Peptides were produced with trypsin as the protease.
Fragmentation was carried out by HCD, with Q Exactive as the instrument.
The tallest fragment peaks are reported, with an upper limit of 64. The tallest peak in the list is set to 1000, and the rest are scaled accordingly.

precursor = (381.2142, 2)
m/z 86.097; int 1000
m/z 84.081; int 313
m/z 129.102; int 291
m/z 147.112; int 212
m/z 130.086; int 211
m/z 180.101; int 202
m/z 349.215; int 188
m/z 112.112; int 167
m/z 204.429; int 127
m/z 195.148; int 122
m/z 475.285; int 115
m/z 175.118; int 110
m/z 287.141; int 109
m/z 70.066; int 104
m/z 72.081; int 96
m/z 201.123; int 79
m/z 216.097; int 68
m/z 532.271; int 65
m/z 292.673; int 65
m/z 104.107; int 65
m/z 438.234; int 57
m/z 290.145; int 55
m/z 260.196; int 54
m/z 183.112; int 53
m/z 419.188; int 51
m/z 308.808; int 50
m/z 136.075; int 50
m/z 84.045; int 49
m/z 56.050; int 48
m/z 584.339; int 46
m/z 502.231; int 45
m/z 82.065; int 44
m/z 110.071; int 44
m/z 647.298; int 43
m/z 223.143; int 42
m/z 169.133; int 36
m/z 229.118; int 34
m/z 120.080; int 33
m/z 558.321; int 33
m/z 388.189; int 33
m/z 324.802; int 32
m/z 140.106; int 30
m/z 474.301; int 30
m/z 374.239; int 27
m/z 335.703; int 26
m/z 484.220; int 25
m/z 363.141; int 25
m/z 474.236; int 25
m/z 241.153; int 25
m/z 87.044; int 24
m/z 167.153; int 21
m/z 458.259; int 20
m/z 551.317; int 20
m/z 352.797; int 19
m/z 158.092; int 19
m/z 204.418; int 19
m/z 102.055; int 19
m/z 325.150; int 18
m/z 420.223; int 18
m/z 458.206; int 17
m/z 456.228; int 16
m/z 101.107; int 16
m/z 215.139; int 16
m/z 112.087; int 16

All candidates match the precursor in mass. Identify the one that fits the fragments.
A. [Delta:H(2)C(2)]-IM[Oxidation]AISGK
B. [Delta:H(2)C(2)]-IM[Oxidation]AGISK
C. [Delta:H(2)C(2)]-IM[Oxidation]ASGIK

Answer: C ([Delta:H(2)C(2)]-IM[Oxidation]ASGIK). Match counts for b and y ions: 4 for A, 4 for B and 6 for C.

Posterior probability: 90%
Fragment annotation:
y1 147.112
y2 260.196
y5 475.285
b1 140.106
b2 287.141
b5 502.231
y1-H2O 129.102
y1-NH3 130.086
y5-NH3 458.259
y6-CH4SO 558.321
b2-CH4SO 223.143
b5-CH4SO 438.234
b5-H2O 484.220
b6-CH4SO 551.317
a1 112.112
a5 474.236
precursor-CH4SO++ 349.215
internal ASG 216.097
immonium K-NH3 84.081
immonium L/I 86.097
immonium K 101.107